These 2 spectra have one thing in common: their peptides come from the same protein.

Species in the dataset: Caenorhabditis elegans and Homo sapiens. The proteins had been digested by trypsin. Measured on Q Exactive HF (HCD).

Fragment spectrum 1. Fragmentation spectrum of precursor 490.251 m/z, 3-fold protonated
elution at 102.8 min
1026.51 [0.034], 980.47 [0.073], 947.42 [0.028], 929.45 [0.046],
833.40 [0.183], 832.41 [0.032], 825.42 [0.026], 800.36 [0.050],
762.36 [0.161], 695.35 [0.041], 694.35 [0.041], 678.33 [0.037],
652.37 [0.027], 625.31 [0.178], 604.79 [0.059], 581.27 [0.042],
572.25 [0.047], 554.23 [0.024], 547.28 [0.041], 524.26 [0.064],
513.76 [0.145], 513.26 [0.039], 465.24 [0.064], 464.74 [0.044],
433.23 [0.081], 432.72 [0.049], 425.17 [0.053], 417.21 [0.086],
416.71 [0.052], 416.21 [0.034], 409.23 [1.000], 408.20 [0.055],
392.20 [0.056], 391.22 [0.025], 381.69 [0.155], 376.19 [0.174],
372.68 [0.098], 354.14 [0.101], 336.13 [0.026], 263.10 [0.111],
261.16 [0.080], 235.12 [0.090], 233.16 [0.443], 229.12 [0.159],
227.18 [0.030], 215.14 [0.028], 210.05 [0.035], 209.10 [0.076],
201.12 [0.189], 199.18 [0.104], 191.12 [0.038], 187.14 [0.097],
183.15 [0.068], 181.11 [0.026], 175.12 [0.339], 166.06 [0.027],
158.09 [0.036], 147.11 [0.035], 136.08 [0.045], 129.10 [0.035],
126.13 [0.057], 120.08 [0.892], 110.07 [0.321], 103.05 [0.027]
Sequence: LFDLFAHTDPHR
Confidence: confident
Peak annotations: 110.07: immonium H; 120.08: immonium F; 158.09: y1-NH3; 175.12: y1; 181.11: int(AH-CO); 201.12: int(DL-CO); 209.10: int(AH); 229.12: int(DL); 233.16: a2; 235.12: int(PH); 261.16: b2; 263.10: int(FD); 336.13: int(HTD-H2O); 354.14: int(HTD); 372.68: y6-H2O++; 376.19: b3; 381.69: y6++; 391.22: y3-H2O; 392.20: y3-NH3; 408.20: y7-H2O++; 409.23: y3; 417.21: y7++; 524.26: y4; 547.28: y9++; 604.79: y10++; 625.31: y5; 678.33: y11++; 762.36: y6; 833.40: y7; 980.47: y8

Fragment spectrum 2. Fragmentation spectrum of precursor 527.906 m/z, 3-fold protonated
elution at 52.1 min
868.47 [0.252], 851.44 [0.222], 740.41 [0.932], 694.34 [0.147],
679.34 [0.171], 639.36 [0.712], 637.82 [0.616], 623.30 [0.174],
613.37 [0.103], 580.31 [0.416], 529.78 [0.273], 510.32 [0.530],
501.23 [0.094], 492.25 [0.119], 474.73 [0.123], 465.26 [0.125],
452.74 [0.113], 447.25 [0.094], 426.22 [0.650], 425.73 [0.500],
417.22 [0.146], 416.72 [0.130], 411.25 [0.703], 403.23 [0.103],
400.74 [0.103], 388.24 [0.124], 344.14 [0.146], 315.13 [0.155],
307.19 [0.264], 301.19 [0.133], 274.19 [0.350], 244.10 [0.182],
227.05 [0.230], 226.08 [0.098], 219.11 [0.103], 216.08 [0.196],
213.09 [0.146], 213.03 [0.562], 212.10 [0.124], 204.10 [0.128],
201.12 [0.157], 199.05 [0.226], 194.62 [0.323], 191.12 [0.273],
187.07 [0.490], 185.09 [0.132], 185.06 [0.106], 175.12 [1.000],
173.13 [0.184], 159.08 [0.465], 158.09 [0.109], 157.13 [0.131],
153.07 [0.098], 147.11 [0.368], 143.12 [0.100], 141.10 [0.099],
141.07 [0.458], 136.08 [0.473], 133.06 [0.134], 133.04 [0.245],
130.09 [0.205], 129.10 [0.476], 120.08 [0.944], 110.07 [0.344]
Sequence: C(cam)M(ox)DTEEILADGRR
Confidence: confident
Peak annotations: 133.04: a1; 158.09: y1-NH3; 175.12: y1; 194.62: y3++; 388.24: y3; 400.74: y7++; 465.26: y8++; 529.78: y9++; 580.31: y10++; 637.82: y11++

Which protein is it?
sphinganine-1-phosphate aldolase (spl-3, Q966E7, Caenorhabditis elegans).

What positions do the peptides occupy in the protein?
CMDTEEILADGRR (118-130), LFDLFAHTDPHR (158-169).

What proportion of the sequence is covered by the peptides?
Sequence coverage is 4% (25 of 606 residues).